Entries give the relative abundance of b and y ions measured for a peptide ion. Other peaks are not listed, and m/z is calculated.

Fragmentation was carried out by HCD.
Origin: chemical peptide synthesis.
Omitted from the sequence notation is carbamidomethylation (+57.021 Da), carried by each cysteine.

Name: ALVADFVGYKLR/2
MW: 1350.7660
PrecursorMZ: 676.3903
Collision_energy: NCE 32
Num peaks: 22
175.119 9 y1
185.128 70 b2
284.197 29 b3
288.203 5 y2
355.234 4 b4
368.229 3 y6^2
416.298 8 y3
441.763 10 y7^2
470.261 5 b5
499.277 10 y8^2
534.795 22 y9^2
579.361 8 y4
584.330 25 y10^2
589.334 2 b11^2
617.329 4 b6
636.383 62 y5
640.872 5 y11^2
735.451 38 y6
882.520 47 y7
997.547 60 y8
1068.584 100 y9
1167.652 38 y10

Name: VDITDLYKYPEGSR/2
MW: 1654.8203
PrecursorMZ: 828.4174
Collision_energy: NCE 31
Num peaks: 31
175.119 8 y1
215.103 19 b2
262.151 2 y2
319.172 25 y3
328.187 19 b3
418.717 3 y7^2
429.234 12 b4
448.215 4 y4
500.248 4 y8^2
544.261 37 b5
545.268 100 y5
556.287 1 b9^2
556.790 7 y9^2
614.304 12 y10^2
657.345 15 b6
664.828 28 y11^2
708.331 90 y6
721.370 41 y12^2
778.883 17 y13^2
820.409 14 b7
836.426 71 y7
948.504 2 b8
999.489 72 y8
1111.567 11 b9
1112.573 31 y9
1208.620 1 b10
1227.600 23 y10
1328.648 21 y11
1337.662 1 b11
1441.732 3 y12
1556.759 1 y13

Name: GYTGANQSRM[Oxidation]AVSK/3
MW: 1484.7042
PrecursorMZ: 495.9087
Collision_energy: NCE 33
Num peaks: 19
147.113 19 y1
221.092 32 b2
234.145 45 y2
322.140 6 b3
333.213 4 y3
397.713 2 y7^2
404.250 3 y4
461.742 4 y8^2
468.220 1 b9^2
518.764 17 y9^2
551.286 23 y5
554.282 25 y10^2
582.793 78 y11^2
633.317 100 y12^2
670.307 1 b13^2
707.387 1 y6
794.419 5 y7
922.477 1 y8
1036.520 3 y9

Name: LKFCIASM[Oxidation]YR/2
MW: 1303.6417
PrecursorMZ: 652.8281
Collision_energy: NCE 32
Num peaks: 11
175.119 10 y1
242.186 51 b2
389.255 21 b3
532.239 3 y8^2
549.285 4 b4
572.250 18 y4
596.286 40 y9^2
643.287 46 y5
756.371 30 y6
916.402 52 y7
1063.470 100 y8

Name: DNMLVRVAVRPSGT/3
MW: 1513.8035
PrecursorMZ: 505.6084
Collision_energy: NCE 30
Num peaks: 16
120.066 12 y1
230.077 30 b2
361.118 7 b3
361.172 3 y4
365.189 1 b6^2
450.242 1 b8^2
471.778 22 y9^2
517.273 4 y5
521.312 100 y10^2
577.854 81 y11^2
616.341 13 y6
643.374 92 y12^2
687.378 9 y7
700.396 5 y13^2
729.371 1 b6
786.447 4 y8

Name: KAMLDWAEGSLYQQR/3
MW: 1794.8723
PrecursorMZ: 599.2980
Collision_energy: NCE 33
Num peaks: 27
175.119 12 y1
200.139 2 b2
297.653 6 y4^2
303.178 14 y2
331.180 4 b3
354.195 3 y5^2
373.189 2 b6^2
397.711 1 y6^2
408.707 2 b7^2
431.236 35 y3
444.264 7 b4
473.229 2 b8^2
501.739 1 b9^2
545.255 1 b10^2
559.291 17 b5
594.299 100 y4
707.383 25 y5
745.370 20 b6
794.416 17 y6
816.407 23 b7
851.437 42 y7
945.450 6 b8
980.480 18 y8
1002.471 4 b9
1051.517 3 y9
1089.503 8 b10
1202.587 3 b11